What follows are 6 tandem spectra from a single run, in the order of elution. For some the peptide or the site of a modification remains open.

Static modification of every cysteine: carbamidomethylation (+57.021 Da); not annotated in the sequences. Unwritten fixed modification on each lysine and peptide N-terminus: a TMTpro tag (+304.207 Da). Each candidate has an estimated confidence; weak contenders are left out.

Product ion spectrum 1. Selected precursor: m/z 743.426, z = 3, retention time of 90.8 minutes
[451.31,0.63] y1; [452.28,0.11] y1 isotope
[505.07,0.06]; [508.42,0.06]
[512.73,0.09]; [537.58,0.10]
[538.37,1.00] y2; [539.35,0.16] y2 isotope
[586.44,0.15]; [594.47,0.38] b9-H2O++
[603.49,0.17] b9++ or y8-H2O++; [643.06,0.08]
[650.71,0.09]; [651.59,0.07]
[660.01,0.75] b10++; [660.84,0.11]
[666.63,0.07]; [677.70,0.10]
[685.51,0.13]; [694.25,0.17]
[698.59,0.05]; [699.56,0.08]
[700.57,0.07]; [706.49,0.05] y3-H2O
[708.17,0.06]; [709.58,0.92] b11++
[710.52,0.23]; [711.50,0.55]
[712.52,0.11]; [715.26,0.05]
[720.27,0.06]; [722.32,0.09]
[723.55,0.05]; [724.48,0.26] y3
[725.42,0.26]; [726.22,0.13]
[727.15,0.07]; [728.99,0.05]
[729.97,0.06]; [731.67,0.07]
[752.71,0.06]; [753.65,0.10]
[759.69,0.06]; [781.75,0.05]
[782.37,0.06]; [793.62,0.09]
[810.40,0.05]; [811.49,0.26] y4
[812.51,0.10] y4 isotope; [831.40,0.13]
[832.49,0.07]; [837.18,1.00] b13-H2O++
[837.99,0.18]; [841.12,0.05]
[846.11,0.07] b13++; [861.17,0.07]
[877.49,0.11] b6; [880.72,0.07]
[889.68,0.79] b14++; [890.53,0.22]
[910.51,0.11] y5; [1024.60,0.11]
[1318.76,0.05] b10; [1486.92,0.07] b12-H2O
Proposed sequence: LVN[Deamidated]GMGQSLIVSWSK (confidence 0.90)
Protein: Exportin-T (XPOT, O43592)

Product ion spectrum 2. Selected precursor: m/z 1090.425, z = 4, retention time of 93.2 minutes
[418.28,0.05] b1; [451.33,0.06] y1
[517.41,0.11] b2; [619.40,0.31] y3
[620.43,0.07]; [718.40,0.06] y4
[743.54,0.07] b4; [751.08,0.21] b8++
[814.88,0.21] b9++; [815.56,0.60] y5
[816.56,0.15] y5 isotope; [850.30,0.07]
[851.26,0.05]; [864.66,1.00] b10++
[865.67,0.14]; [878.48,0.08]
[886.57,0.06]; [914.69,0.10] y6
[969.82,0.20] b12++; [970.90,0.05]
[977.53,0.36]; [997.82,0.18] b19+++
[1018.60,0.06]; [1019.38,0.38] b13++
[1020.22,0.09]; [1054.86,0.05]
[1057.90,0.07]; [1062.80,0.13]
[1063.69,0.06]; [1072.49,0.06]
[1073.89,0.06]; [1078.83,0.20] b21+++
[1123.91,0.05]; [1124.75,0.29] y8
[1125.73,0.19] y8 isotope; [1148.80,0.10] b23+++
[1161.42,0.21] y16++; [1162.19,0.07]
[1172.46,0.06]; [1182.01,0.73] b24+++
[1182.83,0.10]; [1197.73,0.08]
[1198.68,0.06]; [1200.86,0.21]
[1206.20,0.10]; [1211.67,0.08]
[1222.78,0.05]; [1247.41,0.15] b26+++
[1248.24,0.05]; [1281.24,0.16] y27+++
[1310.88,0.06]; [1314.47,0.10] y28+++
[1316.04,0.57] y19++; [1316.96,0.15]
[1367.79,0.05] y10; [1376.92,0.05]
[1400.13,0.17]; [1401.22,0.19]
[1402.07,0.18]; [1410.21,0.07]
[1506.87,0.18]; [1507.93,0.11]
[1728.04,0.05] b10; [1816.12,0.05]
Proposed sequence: IVPEPLKN[Deamidated]QVPIVPVPLKDQDPLVPVPAK with an M+1 precursor (confidence 0.85)
Protein: Microtubule-associated protein 6 (MAP6, Q96JE9)

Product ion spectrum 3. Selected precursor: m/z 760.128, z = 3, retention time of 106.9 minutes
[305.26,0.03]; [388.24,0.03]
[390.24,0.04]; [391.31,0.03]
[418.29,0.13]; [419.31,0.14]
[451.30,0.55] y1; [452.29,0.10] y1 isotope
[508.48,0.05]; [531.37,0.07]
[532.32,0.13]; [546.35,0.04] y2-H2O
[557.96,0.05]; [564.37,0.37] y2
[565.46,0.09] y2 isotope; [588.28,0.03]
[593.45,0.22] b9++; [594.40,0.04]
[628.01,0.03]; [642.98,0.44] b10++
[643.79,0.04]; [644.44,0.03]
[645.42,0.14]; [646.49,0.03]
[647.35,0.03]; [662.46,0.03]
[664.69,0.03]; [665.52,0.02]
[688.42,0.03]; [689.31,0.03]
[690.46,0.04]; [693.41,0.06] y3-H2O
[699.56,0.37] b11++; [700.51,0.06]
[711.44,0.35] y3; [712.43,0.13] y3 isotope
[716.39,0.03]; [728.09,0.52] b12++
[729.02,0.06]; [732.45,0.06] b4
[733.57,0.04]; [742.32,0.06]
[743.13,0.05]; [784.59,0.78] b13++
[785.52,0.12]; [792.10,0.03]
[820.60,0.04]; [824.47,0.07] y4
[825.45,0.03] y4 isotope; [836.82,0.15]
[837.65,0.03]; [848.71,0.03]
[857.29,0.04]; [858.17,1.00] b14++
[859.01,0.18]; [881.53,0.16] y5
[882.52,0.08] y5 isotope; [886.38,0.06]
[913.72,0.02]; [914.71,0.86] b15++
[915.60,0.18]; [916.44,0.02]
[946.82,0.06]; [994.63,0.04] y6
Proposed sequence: AVQ[Deamidated]QPDGLAVLGIFLK (confidence 0.50); AVQQ[Deamidated]PDGLAVLGIFLK (confidence 0.35)
The fragments leave the site open.
Protein: Carbonic anhydrase 2 (CA2, P00918)

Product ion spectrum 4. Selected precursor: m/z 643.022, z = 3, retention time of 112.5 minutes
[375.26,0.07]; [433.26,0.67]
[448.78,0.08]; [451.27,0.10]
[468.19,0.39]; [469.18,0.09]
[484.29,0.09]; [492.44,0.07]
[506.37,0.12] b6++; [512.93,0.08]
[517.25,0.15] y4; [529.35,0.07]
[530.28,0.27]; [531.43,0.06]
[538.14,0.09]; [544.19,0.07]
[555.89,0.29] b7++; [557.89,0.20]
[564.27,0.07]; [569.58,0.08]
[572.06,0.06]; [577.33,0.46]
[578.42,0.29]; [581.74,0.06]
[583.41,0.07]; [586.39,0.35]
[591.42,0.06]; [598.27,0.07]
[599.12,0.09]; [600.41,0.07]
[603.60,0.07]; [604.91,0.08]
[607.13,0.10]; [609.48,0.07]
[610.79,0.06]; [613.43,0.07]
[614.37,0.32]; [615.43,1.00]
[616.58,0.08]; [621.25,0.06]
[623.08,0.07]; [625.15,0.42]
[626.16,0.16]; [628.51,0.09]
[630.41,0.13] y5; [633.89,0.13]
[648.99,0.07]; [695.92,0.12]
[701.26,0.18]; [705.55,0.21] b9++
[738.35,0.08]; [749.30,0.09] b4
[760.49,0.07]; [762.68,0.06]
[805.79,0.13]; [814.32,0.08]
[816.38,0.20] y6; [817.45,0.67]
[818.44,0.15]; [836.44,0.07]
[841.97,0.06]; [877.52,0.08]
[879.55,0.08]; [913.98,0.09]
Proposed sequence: IM[Oxidation]ALFDVWIDVQR with an M+1 precursor (confidence 0.80)

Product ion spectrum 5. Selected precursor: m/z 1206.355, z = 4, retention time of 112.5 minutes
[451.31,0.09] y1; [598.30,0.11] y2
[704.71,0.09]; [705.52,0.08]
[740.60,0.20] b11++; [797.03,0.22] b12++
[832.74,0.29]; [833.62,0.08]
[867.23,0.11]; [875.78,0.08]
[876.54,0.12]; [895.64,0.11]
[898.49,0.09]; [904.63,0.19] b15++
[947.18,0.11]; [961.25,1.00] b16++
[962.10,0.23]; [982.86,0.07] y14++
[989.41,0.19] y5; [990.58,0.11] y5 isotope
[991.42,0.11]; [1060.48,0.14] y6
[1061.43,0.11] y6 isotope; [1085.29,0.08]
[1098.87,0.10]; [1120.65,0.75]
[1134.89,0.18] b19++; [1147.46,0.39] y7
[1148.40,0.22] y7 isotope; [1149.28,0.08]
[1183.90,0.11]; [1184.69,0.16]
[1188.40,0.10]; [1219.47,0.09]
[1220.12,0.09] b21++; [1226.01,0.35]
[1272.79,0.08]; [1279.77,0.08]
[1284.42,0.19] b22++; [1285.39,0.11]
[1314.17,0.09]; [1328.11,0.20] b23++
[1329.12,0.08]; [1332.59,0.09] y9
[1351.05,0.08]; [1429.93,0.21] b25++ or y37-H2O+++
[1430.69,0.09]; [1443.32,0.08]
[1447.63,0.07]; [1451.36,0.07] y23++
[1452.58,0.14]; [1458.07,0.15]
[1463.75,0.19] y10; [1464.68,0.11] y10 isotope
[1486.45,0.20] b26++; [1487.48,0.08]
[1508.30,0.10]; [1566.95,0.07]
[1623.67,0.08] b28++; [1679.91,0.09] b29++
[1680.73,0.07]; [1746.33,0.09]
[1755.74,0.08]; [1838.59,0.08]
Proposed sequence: VIPTPSADHWALASGLPSYVAESGFICNIMNASADEM[Oxidation]FK with an M+1 precursor (confidence 0.85)
Protein: Rod cGMP-specific 3',5'-cyclic phosphodiesterase subunit beta (PDE6B, P35913)

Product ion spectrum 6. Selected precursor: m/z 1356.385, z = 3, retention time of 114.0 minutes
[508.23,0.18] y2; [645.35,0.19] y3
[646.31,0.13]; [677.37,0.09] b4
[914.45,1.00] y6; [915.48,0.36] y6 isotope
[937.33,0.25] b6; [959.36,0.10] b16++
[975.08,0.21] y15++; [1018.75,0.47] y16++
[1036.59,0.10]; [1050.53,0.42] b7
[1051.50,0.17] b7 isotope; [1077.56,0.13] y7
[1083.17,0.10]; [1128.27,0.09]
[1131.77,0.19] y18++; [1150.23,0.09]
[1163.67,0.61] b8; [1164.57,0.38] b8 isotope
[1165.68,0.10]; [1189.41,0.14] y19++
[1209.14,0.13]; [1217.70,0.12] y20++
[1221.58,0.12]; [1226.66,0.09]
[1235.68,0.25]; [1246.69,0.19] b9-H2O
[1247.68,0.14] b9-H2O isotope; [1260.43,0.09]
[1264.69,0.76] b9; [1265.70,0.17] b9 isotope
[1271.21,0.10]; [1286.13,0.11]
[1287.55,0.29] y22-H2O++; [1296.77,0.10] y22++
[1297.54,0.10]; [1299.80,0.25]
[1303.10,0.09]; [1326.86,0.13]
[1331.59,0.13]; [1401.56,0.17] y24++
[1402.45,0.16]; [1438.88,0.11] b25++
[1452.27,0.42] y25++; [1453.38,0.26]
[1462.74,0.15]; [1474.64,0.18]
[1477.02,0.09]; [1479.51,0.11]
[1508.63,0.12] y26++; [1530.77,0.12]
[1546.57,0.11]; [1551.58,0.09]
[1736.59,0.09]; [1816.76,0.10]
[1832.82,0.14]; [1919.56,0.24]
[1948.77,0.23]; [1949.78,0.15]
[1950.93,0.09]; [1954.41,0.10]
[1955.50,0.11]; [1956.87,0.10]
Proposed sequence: VTTAMELITPISAGDLLSPDSVLSCLYPGDHGK with an M+1 precursor (confidence 0.99)
Protein: THO complex subunit 5 (THOC5, Q13769)

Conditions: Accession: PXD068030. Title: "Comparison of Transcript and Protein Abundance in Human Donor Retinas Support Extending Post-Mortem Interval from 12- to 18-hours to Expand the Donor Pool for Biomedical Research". Organism: Homo sapiens. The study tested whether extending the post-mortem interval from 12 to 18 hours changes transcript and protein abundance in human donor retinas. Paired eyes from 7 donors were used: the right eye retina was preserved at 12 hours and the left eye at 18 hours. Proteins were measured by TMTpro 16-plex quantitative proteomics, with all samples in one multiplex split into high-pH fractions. Conditions of this sample: material: retina (macular punch inferior to fovea); mixed in multiplex: post-mortem interval 12 h and 18 h, 7 donors; fraction: high pH fraction 34% acetonitrile. Digestion enzyme: trypsin. The fragmentation method was CID, and the measurements were made on Orbitrap Eclipse. Fragment masses are of low resolution, good to about 0.5 m/z.